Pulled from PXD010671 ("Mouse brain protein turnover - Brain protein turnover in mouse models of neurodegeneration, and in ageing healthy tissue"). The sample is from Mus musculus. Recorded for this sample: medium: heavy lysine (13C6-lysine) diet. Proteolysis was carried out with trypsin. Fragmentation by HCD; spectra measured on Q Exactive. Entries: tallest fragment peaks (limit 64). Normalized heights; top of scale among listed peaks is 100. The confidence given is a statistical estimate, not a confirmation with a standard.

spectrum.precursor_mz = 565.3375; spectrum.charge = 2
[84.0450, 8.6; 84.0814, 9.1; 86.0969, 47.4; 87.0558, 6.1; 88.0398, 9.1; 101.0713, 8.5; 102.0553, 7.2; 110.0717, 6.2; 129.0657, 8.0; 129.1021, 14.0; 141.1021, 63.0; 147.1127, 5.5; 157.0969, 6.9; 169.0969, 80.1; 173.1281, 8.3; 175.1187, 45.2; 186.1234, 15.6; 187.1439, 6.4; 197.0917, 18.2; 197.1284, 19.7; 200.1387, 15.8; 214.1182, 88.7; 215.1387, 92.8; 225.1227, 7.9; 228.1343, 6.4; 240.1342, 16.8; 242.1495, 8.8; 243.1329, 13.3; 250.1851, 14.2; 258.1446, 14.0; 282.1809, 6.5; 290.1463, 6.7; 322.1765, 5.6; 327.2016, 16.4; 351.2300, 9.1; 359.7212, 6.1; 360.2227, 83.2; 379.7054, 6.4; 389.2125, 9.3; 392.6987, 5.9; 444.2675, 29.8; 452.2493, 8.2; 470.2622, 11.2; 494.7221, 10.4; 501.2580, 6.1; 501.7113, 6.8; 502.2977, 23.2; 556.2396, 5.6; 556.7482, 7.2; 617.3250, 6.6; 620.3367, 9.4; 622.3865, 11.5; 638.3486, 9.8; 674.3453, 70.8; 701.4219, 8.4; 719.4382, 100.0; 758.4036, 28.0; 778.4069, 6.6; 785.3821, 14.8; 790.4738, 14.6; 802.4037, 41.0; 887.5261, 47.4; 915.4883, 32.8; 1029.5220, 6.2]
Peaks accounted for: [(250.19, "y2 +PK(+6.02)"), (351.23, "y3 +T"), (622.39, "y6 +SAL"), (719.44, "y7 +P"), (360.22, "y7++"), (790.47, "y8 +A"), (887.53, "y9 +P"), (444.27, "y9++"), (243.13, "b2 +EI"), (701.42, "y7-H2O"), (225.12, "b2-H2O"), (322.18, "b3-H2O"), (102.06, "a1"), (215.14, "a2"), (282.18, "internal IPA"), (470.26, "internal PSALT"), (84.05, "immonium E-H2O"), (86.10, "immonium L/I")]
Peptide call: EIPAPSALTPK(+6.02) (confidence 0.90)
Modifications: a heavy SILAC label on K11
Chemical formula: C45[13C]6H86N12O16
Calculated mass: 1128.6486 Da
Error: +10.5 ppm
Matched intensity: 39%
Bonds covered: 6 of 10
Species: Mus musculus
Precursor neutral mass: 1128.660 Da